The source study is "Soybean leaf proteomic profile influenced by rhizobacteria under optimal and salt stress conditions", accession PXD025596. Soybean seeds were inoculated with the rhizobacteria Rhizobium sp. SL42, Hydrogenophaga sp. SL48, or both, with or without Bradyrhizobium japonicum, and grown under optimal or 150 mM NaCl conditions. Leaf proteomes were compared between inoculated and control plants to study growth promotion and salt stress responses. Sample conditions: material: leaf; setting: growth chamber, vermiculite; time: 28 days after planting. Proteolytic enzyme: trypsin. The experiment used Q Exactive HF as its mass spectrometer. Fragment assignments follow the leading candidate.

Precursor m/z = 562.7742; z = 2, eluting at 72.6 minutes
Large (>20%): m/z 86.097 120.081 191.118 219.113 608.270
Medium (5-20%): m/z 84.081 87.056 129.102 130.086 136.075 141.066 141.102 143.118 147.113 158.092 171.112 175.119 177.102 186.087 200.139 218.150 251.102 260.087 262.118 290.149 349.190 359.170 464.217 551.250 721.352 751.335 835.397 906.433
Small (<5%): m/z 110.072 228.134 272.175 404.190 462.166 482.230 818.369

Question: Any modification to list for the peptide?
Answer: No reportable modification.

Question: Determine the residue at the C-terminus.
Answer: Residue: lysine (K).

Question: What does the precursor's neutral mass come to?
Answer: M = (m/z − 1.00728) × 2 = 1123.534 Da.

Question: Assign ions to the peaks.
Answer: 147.11 y1 | 218.15 y2 | 349.19 y3 | 464.22 y4 | 551.25 y5 | 608.27 y6 | 721.35 y7 | 835.40 y8 | 906.43 y9 | 219.11 b2 | 290.15 b3 | 404.19 b4 | 129.10 y1-H2O | 130.09 y1-NH3 | 200.14 y2-H2O | 818.37 y8-NH3 | 191.12 a2 | 143.12 int IG-CO | 158.09 int AN-CO | 171.11 int IG | 186.09 int AN | 228.13 int NI | 260.09 int GSD | 84.08 immonium K-NH3 | 86.10 immonium L/I | 87.06 immonium N | 120.08 immonium F

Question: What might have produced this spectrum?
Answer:
* AFANIGSDMAK | 99%